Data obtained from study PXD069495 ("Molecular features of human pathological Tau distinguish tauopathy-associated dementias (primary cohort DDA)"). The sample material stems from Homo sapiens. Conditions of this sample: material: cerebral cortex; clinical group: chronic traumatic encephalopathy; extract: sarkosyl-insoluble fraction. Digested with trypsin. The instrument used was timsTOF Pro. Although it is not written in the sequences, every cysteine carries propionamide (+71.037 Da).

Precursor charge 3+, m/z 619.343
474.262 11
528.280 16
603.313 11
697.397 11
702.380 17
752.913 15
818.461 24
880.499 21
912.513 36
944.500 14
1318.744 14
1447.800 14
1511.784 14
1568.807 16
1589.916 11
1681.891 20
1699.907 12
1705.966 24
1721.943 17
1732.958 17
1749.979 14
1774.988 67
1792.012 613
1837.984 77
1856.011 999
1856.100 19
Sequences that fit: {"RLEEM[Oxidation]LRPLVEEGLR": "90%"}
Molecular formula: C79H138N24O25S
Calculated monoisotopic mass: 1854.9986 Da
Explained intensity: 57%
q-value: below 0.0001
Source protein: Delta-aminolevulinic acid dehydratase (ALAD, P13716)
Protein positions: 60-74
Peaks accounted for:
  474.262 y4+
  603.313 y5+ +E
  702.380 y6+ +V
  912.513 y8+ +PL
  1699.907 y14+
  528.280 b4+
  944.500 b7+ +M[Oxidation]LR
  1511.784 b12+
  1568.807 b13+ +G
  1681.891 b14+ +L
  880.499 b7-CH4SO+
  1318.744 b11-CH4SO+
  1856.011 precursor+